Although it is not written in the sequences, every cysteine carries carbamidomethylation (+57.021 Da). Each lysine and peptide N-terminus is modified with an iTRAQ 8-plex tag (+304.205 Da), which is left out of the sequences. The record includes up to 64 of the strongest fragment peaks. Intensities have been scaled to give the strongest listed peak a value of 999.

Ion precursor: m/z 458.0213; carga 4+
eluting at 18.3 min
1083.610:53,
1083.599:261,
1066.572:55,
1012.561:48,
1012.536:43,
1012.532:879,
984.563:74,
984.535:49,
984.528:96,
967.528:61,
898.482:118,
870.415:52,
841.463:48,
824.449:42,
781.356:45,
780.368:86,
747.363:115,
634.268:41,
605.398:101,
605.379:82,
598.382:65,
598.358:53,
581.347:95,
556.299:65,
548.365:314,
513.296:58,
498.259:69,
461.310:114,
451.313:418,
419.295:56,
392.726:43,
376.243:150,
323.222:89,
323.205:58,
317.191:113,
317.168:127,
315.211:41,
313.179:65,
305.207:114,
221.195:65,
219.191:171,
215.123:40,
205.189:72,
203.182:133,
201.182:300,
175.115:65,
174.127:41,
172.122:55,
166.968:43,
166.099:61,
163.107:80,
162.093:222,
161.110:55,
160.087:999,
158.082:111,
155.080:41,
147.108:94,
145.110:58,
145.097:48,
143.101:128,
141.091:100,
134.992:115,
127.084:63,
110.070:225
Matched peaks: 451.313: y1, 548.365: y2, 605.398: y3, 461.310: b1, 598.358: b2, 392.726: b3 2+, 841.463: b4, 898.482: b5, 1012.536: b6, 556.299: b7 2+, 581.347: b2-NH3, 824.449: b4-NH3, 498.259: b6-NH3 2+, 984.535: a6, 110.070: imm(H), 305.207: tag ion
Peptide call: RHWGGNVLGPK, firm, 99%
PTMs: only the fixed ones
Molecular formula: C69[13C]14H133N25[15N]2O19
Intensity explained: 24%
Bonds covered: 10 of 10
Protein match: Large ribosomal subunit protein eL8 (Rpl7a, P12970)
Organism: Mus musculus
Observed mass: 1828.056 Da
Residues whose order the peaks leave open: none

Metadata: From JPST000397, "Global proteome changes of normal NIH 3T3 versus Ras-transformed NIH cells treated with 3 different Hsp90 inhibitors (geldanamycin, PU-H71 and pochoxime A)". The specimen is from Mus musculus. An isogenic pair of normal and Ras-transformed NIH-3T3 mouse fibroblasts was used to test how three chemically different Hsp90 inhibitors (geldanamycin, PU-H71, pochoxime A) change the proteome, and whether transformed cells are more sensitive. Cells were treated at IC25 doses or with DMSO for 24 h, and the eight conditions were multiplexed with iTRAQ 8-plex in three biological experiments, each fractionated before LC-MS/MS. Conditions of this sample: material: cultured fibroblast cells; time: 24 h treatment; medium: DMEM with 10% fetal bovine serum; mixed in run: normal NIH-3T3 and Ras-transformed NIH-3T3 cells treated with vehicle (DMSO), geldanamycin, PU-H71 or pochoxime A. The protein sample was treated with trypsin for digestion. Acquired on TripleTOF 5600.